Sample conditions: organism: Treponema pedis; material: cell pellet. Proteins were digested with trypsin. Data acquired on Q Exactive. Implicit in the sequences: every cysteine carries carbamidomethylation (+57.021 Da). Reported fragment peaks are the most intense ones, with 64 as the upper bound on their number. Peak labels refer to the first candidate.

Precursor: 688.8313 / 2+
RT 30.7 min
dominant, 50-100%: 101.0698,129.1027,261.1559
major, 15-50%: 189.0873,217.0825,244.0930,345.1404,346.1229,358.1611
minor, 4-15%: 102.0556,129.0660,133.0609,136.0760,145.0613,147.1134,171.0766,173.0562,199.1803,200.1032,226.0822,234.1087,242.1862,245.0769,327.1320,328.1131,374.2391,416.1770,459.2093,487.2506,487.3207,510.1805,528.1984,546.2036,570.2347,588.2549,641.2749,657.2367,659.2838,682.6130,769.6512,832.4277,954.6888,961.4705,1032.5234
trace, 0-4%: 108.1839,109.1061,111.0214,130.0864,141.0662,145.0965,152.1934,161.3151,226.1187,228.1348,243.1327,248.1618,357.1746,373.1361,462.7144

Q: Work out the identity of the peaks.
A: 133.06: y1+ +N, 261.16: y2+ +K, 374.24: y3+ +I, 487.32: y4+ +L, 832.43: y7+ +TDE, 961.47: y8+ +E, 1032.52: y9+ +A, 217.08: b2+ +TD, 345.14: b3+ +Q, 416.18: b4+ +A, 327.13: b3-H2O+, 328.11: b3-NH3+, 528.20: b5-NH3+, 189.09: a2+, 346.12: int(ETD), 358.16: int(DEL), 459.21: int(TDEL), 101.07: imm(Q), 102.06: imm(E)

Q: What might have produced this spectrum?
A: TDQAETDELIKN
Estimated confidence: very high

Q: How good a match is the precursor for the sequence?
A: Using the theoretical m/z of 688.8306, one obtains an error of +1.0 ppm.

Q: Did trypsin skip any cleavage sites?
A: No cut occurred after K11, so the count is 1.

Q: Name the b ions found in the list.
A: b2, b3 and b4.